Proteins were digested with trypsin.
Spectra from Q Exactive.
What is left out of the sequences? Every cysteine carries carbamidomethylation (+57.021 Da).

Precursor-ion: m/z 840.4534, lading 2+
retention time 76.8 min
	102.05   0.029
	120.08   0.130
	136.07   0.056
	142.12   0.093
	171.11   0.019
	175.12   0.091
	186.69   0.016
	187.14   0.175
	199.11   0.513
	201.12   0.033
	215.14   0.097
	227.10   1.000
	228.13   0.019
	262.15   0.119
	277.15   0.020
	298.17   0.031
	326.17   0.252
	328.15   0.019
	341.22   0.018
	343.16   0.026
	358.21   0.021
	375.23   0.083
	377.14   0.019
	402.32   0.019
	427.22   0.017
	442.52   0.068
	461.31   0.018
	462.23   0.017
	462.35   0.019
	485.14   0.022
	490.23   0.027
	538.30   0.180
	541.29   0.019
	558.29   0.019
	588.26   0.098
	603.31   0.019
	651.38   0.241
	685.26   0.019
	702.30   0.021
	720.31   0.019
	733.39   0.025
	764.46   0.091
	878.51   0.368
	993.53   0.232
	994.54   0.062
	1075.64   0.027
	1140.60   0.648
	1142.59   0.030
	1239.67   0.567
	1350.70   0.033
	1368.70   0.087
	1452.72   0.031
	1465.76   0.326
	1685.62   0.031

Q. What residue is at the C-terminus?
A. That is arginine (R).

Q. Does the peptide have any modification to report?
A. Negative.

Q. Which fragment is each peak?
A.
Imm-E	102.05
Imm-F	120.08
Imm-Y	136.07
int TP-CO	171.11
y_1	175.12
a_2	187.14
int TP	199.11
int LS	201.12
b_2	215.14
int PE	227.10
y_2	262.15
int LY	277.15
int PEV	326.17
int TPE	328.15
int NLL	341.22
int DNL	343.16
y_3-NH3	358.21
y_3	375.23
int TPEV	427.22
int FDNL	490.23
y_4	538.30
int PEVFD	588.26
y_5	651.38
y_12++	733.39
y_6	764.46
y_7	878.51
y_8	993.53
y_9	1140.60
b_10	1142.59
y_10	1239.67
y_11-H2O	1350.70
y_11	1368.70
y_12	1465.76

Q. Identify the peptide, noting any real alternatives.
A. ITPEVFDNLLYLSR [0.99]